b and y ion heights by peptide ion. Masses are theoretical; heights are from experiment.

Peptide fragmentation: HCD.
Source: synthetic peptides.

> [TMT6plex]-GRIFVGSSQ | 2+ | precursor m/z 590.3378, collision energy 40
147.076[100] (y1)
234.108[90] (y2)
352.226[20] (b4^2+)
378.162[9] (y4)
401.760[22] (b5^2+)
430.271[24] (b6^2+)
443.293[13] (b2)
473.787[24] (b7^2+)
517.303[51] (b8^2+)
703.445[11] (b4)
802.514[11] (b5)
859.535[15] (b6)
946.567[13] (b7)

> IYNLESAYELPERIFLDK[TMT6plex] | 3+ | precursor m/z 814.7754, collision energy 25
277.155[18] (b2)
376.276[22] (y1)
391.198[41] (b3)
491.303[7] (y2)
504.282[8] (b4)
604.387[7] (y3)
623.871[54] (y8^2+)
633.324[10] (b5)
680.414[33] (y9^2+)
744.935[28] (y10^2+)
751.455[8] (y4)
826.466[49] (y11^2+)
861.985[40] (y12^2+)
905.501[100] (y13^2+)
970.022[82] (y14^2+)
1026.564[34] (y15^2+)
1083.586[59] (y16^2+)
1165.118[10] (y17^2+)

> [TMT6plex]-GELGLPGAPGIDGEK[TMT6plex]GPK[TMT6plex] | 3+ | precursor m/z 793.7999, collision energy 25
416.234[9] (b2)
444.308[14] (y4^2+)
529.318[9] (b3)
530.350[9] (y3)
537.340[100] (y6^2+)
586.340[9] (b4)
594.853[5] (y7^2+)
699.424[41] (b5)
728.432[36] (y10^2+)
840.988[64] (y13^2+)
924.535[18] (b8)
925.525[18] (b15^2+)
926.041[18] (y15^2+)
982.583[9] (y16^2+)
1306.720[23] (b12)

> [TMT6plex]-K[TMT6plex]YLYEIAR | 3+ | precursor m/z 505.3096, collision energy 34
175.119[84] (y1)
246.156[8] (y2)
294.218[21] (b1^2+)
359.240[31] (y3)
375.749[34] (b2^2+)
432.291[57] (b3^2+)
488.283[10] (y4)
513.823[47] (b4^2+)
578.344[100] (b5^2+)
587.428[4] (b1)
634.886[22] (b6^2+)
651.346[26] (y5)
670.405[16] (b7^2+)
750.491[2] (b2)
764.430[14] (y6)
863.576[5] (b3)
927.493[26] (y7)
1155.681[5] (b5)